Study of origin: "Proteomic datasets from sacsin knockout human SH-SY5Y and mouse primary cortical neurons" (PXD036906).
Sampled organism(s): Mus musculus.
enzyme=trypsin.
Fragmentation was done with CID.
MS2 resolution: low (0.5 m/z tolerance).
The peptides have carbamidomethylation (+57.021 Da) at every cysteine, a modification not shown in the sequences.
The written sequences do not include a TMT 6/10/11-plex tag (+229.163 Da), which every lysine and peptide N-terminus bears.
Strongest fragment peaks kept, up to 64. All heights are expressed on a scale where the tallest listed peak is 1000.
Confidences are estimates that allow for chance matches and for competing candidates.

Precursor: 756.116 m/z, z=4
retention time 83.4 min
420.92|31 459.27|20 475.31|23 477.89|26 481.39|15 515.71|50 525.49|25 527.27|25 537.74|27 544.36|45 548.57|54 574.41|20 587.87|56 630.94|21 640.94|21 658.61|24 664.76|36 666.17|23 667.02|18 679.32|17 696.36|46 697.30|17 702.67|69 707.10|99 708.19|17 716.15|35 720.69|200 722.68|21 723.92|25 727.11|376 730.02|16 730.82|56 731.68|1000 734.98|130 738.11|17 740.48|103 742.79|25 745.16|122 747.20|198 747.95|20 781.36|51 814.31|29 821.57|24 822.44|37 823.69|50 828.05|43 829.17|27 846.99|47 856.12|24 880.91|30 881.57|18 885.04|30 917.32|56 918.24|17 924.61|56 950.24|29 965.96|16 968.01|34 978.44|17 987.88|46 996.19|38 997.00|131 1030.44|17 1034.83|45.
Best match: SASPDDDLGSSNWEAADLGNEERK [high, 99%]
Modified residues: only the fixed ones
Molecular formula: C120[13C]8H199N33[15N]2O49
Matched intensity: 5%
Bond coverage: 4 of 23
Species: Mus musculus
Precursor neutral mass: 3020.435 Da
Stretches of unproven order: S1-S3, P4-D7, L8-G9, S11-K24
Annotated peaks:
475.31: b3
917.32: b7
918.24: b7 13C
924.61: y14^2
968.01: y15^2